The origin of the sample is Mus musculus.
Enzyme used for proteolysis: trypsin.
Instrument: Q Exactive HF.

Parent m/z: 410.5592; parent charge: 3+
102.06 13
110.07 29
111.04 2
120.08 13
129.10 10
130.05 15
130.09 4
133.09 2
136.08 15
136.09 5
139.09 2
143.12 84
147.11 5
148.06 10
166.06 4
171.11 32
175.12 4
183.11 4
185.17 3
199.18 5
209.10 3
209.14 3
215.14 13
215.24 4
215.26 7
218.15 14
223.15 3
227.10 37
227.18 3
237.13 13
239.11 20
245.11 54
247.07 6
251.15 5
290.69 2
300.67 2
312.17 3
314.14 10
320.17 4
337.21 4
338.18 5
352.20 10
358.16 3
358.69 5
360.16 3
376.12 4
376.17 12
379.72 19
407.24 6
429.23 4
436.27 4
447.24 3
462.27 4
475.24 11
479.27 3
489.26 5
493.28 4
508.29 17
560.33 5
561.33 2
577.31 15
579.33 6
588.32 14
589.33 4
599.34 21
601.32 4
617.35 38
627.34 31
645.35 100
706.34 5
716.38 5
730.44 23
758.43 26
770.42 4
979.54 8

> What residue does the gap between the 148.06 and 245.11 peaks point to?
Gap of 97.05 observed, consistent with residue mass 97.05 for proline (P).

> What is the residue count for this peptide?
11 residues in total.

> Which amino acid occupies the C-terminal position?
Residue: glutamate (E).

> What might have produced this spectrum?
1. AVVHTHLLNPE 99%

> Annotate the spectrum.
102.06	Imm-E
110.07	Imm-H
130.05	y1-H2O
143.12	a2
148.06	y1
171.11	b2
199.18	LL-CO internal
209.14	VH-CO internal
223.15	HL-CO internal
227.10	y2-H2O
227.18	LL internal
237.13	VH internal
239.11	HT internal
245.11	y2
251.15	HL internal
320.17	VHT-H2O internal
338.18	VHT internal
352.20	THL internal
358.16	HTH-H2O internal
376.17	HTH internal
379.72	b7 2+
407.24	b4
475.24	VHTH internal
493.28	b9 2+
508.29	b5
617.35	a6
627.34	b6-H2O
645.35	b6
730.44	a7
758.43	b7

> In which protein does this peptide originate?
Clathrin heavy chain 1 (Cltc, Q68FD5), residues 639 to 649; the same sequence is also encoded elsewhere (other genes: 1).

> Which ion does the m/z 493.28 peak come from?
The m/z 493.28 peak is b9 2+, meaning the first 9 residues (AVVHTHLLN), charge 2+.